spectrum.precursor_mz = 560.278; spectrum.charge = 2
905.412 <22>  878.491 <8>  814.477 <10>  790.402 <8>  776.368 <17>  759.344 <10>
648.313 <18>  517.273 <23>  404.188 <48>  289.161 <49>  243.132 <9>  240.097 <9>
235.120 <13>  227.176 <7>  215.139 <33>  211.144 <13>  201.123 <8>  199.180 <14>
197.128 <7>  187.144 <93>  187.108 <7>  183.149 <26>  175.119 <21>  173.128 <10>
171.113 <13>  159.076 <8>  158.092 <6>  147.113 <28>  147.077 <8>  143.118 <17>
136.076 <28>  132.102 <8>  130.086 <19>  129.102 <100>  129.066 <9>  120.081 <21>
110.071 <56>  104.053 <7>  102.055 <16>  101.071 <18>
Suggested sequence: TLEQMIN[+0.9840]GGR 0.99
Modifications: deamidation on N7; Calculated mass: 1118.5390 Da; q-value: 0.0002; From protein: Kinesin-like kinetochore motor protein CENP-meta (cmet, Q9NCG0); Residues: 1425-1434; Organism: Drosophila melanogaster; Neutral mass: 1118.541 Da
Peak annotations:
905.412 <22> [y8]  878.491 <8> [n/a]  814.477 <10> [n/a]  790.402 <8> [n/a]  776.368 <17> [y7]  759.344 <10> [y7-NH3]
648.313 <18> [y6]  517.273 <23> [y5]  404.188 <48> [y4]  289.161 <49> [y3]  243.132 <9> [internal LE]  240.097 <9> [n/a]
235.120 <13> [n/a]  227.176 <7> [n/a]  215.139 <33> [b2]  211.144 <13> [n/a]  201.123 <8> [n/a]  199.180 <14> [n/a]
197.128 <7> [b2-H2O]  187.144 <93> [a2]  187.108 <7> [n/a]  183.149 <26> [n/a]  175.119 <21> [y1]  173.128 <10> [n/a]
171.113 <13> [n/a]  159.076 <8> [n/a]  158.092 <6> [y1-NH3]  147.113 <28> [n/a]  147.077 <8> [n/a]  143.118 <17> [n/a]
136.076 <28> [n/a]  132.102 <8> [n/a]  130.086 <19> [n/a]  129.102 <100> [n/a]  129.066 <9> [n/a]  120.081 <21> [n/a]
110.071 <56> [n/a]  104.053 <7> [imm(M)]  102.055 <16> [imm(E)]  101.071 <18> [imm(Q)]

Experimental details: The sample was taken from Drosophila melanogaster. The protein sample was treated with trypsin for digestion. For these measurements the instrument was Q Exactive and fragmentation was done by HCD.